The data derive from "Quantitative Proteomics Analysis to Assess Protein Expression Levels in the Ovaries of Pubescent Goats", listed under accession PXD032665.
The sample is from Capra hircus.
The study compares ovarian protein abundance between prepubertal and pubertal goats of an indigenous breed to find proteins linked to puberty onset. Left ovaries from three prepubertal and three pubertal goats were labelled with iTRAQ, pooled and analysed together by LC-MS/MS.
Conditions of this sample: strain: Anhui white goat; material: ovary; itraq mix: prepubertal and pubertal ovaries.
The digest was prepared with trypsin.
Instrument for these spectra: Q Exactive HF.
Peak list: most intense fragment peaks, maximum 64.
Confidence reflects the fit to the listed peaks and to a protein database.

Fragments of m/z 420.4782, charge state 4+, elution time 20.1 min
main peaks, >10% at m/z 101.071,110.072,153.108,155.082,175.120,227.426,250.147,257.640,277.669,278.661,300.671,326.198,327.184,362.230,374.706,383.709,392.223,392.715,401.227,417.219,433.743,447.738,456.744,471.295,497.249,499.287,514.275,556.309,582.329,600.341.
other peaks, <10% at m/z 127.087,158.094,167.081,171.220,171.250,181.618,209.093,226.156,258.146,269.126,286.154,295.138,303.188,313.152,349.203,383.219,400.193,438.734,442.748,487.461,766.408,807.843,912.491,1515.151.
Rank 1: [iTRAQ8plex]-GHTPSQPGVPNQR
Estimated confidence: 0.99
PTMs: an iTRAQ 8-plex tag on the N-terminus; Chemical formula: C64[13C]7H115N24[15N]O22; Monoisotopic mass: 1677.8854 Da; Intensity explained: 69%; Backbone bonds with an ion: 9 of 12; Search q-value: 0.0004; Residues the ladder does not order: P7-V9, N11-Q12
Matched peaks:
101.071 → immonium Q
110.072 → immonium H
127.087 → int. PG-CO
155.082 → int. PG
158.094 → y1-NH3+
175.120 → y1+
250.147 → b2++
257.640 → y4++
286.154 → y2-NH3+
295.138 → int. PSQ-H2O
300.671 → b3++
313.152 → int. PSQ
349.203 → b4++
362.230 → b1+
383.709 → b5-H2O++
392.715 → b5++
400.193 → y3-NH3+
417.219 → y3+
447.738 → b6-H2O++
456.744 → b6++
471.295 → a2+
497.249 → y4-NH3+
499.287 → b2+
514.275 → y4+
582.329 → b3-H2O+
600.341 → b3+
766.408 → b5-H2O+
912.491 → b6+